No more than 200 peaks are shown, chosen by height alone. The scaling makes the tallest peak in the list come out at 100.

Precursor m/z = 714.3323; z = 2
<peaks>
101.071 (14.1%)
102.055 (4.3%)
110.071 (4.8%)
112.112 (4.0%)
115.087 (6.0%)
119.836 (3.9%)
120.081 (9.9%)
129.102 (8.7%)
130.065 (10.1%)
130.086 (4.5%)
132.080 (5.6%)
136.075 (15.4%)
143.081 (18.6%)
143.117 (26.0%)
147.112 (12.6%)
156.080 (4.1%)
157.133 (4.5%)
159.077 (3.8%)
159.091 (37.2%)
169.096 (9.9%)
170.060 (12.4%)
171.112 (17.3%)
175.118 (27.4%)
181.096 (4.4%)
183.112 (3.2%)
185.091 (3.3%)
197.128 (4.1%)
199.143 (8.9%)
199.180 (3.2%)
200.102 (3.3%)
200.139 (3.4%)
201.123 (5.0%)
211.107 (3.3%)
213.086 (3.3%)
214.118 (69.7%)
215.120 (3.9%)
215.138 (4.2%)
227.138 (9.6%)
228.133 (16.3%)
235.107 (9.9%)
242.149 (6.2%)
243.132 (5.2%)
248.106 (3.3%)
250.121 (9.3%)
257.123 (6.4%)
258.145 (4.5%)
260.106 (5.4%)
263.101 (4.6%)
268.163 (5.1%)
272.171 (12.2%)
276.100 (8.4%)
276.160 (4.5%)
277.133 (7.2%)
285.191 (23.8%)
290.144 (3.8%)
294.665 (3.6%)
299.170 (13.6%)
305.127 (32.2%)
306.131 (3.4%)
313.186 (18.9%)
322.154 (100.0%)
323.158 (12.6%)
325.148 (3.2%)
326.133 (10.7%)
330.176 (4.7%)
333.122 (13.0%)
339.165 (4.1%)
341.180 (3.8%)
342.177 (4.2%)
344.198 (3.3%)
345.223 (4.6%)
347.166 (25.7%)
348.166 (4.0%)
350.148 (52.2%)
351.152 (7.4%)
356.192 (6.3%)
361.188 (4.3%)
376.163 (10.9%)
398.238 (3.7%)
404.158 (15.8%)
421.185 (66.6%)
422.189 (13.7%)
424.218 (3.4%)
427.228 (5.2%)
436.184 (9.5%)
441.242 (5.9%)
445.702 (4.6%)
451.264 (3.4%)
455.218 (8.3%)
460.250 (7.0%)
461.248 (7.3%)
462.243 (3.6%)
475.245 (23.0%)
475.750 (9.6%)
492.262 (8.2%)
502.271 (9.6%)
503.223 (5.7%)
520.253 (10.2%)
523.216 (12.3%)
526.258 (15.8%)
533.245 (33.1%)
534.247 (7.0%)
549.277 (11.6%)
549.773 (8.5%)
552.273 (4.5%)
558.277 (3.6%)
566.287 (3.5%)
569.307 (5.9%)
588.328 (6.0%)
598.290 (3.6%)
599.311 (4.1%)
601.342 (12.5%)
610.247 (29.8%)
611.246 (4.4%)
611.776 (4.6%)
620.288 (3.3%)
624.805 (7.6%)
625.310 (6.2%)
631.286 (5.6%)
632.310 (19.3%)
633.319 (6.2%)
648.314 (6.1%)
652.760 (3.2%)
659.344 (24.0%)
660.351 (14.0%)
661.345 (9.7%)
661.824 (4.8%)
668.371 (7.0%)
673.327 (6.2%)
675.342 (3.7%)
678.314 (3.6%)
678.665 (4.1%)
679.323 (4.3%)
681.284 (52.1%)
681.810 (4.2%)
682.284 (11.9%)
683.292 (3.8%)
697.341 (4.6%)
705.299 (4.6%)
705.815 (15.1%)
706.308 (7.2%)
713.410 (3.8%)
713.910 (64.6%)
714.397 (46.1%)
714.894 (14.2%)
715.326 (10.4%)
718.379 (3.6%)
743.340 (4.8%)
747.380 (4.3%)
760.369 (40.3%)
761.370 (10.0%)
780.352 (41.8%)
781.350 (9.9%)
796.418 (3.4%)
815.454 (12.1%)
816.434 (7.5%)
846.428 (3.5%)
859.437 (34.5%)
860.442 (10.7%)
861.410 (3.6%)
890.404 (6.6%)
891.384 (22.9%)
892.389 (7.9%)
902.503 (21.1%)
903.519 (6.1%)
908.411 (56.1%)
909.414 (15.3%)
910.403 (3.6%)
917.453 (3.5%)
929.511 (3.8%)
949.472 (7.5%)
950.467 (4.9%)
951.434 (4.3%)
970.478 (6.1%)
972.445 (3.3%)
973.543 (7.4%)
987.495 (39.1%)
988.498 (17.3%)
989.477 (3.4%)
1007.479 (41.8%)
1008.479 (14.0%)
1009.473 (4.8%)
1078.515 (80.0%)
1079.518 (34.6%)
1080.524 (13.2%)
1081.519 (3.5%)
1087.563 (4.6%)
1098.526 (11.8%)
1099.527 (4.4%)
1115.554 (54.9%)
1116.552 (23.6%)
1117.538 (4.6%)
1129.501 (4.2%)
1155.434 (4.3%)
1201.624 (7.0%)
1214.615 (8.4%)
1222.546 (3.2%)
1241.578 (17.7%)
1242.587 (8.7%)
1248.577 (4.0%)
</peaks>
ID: WYAVQVASSC(cam)EK, 99%
Error: -3.5 ppm; Matched intensity: 38%; Cleavages seen: 10 of 11; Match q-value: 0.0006
Ion assignments: imm Q = 101.071, imm E = 102.055, y1-18 = 129.102, y1-17 = 130.086, imm Y = 136.075, y1 = 147.112, imm W = 159.091, y2-18 = 258.145, internal-AVQ = 299.170, a2 = 322.154, a2 M+1 = 323.158, b2 = 350.148, b2 M+1 = 351.152, internal-AVQV = 398.238, b3 = 421.185, b3 M+1 = 422.189, y3 = 436.184, y8-18(2+) = 445.702, a4 = 492.262, b4 = 520.253, y4 = 523.216, y5 = 610.247, y5 M+1 = 611.246, b5-17 = 631.286, b5 = 648.314, y6 = 681.284, y6 M+1 = 682.284, y6 M+2 = 683.292, prec-17(2+) = 705.815, b6 = 747.380, y7 = 780.352, y7 M+1 = 781.350, y8-18 = 890.404, y8-17 = 891.384, y8-17 M+1 = 892.389, y8 = 908.411, y8 M+1 = 909.414, y9-18 = 989.477, y9 = 1007.479, y9 M+1 = 1008.479, y10 = 1078.515, y10 M+1 = 1079.518, y10 M+2 = 1080.524, y10 M+3 = 1081.519, y11 = 1241.578, y11 M+1 = 1242.587

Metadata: Digestion was done with trypsin. Fragmentation was carried out by HCD, with Q Exactive as the instrument.